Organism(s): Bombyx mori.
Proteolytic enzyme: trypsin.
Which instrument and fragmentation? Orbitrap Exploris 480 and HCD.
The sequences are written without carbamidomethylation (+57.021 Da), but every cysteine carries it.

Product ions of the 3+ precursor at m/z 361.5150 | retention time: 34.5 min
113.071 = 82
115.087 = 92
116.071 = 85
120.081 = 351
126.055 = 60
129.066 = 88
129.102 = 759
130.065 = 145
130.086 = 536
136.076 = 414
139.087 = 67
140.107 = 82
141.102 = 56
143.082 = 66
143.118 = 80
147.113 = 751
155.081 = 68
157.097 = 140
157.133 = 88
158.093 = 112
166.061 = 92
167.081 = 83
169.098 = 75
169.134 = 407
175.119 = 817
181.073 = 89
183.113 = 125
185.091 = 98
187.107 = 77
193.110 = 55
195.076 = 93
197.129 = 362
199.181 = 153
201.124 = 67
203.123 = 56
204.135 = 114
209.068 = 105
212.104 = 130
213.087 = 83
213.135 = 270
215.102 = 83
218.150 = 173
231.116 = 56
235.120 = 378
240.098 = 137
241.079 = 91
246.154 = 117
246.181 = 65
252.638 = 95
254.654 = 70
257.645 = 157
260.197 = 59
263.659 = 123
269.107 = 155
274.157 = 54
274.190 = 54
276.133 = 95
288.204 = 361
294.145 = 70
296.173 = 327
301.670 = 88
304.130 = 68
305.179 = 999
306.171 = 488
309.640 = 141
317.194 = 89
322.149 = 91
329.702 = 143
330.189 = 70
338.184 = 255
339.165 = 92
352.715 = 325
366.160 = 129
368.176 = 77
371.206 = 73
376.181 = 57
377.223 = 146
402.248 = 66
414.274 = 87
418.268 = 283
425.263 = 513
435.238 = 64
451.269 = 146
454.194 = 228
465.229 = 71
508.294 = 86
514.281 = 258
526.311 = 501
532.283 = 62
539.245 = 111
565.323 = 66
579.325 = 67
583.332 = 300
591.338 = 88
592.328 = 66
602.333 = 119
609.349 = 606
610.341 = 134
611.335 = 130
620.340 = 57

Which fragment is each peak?
147.11 → y1
246.18 → y2
377.22 → y3
514.28 → y4
257.65 → y4++
611.34 → y5
306.17 → y5++
129.10 → y1-H2O
130.09 → y1-NH3
240.10 → b2-H2O
241.08 → b2-NH3
339.17 → b3-H2O
454.19 → b4-H2O

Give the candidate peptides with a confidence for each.
QEVDPHMVK (99%)